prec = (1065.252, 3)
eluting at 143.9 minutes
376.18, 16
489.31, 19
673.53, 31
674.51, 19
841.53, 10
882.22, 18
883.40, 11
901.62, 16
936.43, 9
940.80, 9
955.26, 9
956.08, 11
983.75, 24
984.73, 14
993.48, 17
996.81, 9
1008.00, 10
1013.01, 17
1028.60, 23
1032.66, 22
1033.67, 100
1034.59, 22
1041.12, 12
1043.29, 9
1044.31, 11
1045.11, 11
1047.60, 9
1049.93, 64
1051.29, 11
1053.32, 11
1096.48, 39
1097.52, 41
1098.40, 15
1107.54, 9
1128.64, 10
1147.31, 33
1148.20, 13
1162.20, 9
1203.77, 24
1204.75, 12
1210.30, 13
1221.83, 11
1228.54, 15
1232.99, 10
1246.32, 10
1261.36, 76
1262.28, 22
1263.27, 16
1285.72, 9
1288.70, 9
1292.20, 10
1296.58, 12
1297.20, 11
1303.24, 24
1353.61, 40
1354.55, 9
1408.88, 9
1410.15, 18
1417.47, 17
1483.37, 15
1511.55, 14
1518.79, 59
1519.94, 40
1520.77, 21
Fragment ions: 376.18 y1 +K(+229.16) | 673.53 y4 +ALI | 901.62 y6 +LD | 1228.54 y9 +PMV | 1285.72 y10 +G | 936.43 y12++ +K(+229.16)C(+125.05) | 993.48 y13++ +N | 1049.93 y14++ +L | 1107.54 y15++ +D | 1417.47 y20++ | 882.22 b5 | 1096.48 b7 +VD | 955.26 b11++ | 1097.52 b14++ +GPM | 1147.31 b15++ +V | 1203.77 b16++ +L | 1261.36 b17++ +D | 1296.58 b18++ +A | 1410.15 b20++ +LI | 489.31 y2 or b2 | 983.75 b12++ or y7-NH3 | 1353.61 y19++ or b19++ | 883.40 b5 iso1
Sequences that fit:
#1 (+229.16)-MQTYEVDLNK(+229.16)C(+125.05)GPMVLDALIK(+229.16) (99%)
Theoretical neutral mass: 3192.7205 Da
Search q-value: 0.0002
Taxon: Mus musculus
Order not shown by the fragments: Q2-E5, K10-C11, P13-M14

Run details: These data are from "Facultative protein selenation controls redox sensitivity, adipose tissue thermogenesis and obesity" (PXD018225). In terms of species, the sample is from Mus musculus. The digest was prepared with trypsin. Data were collected with CID fragmentation on LTQ Orbitrap Velos. Fragments were measured at unit resolution, so match them within 0.5 m/z.